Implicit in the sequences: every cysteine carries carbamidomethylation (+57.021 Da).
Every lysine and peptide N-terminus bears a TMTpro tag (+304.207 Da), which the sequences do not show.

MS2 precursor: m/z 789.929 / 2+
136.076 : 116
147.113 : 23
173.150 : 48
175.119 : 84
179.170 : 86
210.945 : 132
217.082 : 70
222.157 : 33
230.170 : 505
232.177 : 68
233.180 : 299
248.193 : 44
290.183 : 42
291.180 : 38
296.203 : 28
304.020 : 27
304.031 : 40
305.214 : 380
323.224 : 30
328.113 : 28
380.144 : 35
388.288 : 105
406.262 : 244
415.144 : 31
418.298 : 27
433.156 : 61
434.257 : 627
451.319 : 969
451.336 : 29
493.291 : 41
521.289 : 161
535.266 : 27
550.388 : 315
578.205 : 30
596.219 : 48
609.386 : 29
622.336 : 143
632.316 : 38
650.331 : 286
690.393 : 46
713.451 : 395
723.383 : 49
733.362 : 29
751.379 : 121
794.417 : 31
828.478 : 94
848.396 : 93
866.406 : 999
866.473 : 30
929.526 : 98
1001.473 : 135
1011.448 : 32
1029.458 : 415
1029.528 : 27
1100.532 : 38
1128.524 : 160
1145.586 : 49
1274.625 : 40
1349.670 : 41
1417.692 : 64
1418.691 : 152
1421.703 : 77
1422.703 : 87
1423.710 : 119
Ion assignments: imm Y 136.076, SE internal 217.082, tag ion 305.214, TDY internal 380.144, a1 406.262, SETD internal 433.156, b1 434.257, y1 451.319, a2 493.291, b2 521.289, y2 550.388, a3 622.336, b3-H2O 632.316, b3 650.331, y3 713.451, a4 723.383, b4-H2O 733.362, b4 751.379, y4 828.478, b5-H2O 848.396, b5 866.406, y5 929.526
Plausible peptides:
1. ESETDYVK (confidence 99%)
Mods: only the fixed ones
Formula: C57[13C]14H113N11[15N]4O24
Calculated mass: 1577.8434 Da
Matched intensity: 61%
Measured neutral mass: 1577.843 Da
Order taken from the database: none

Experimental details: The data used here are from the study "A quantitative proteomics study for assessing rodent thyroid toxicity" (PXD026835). In terms of species, the sample is from Rattus norvegicus. Conditions of this sample: strain: Wistar (RjHan:WI), male; material: liver; fraction: 2. Proteins were digested with trypsin. Tandem mass spectra were obtained on Q Exactive HF by means of HCD fragmentation.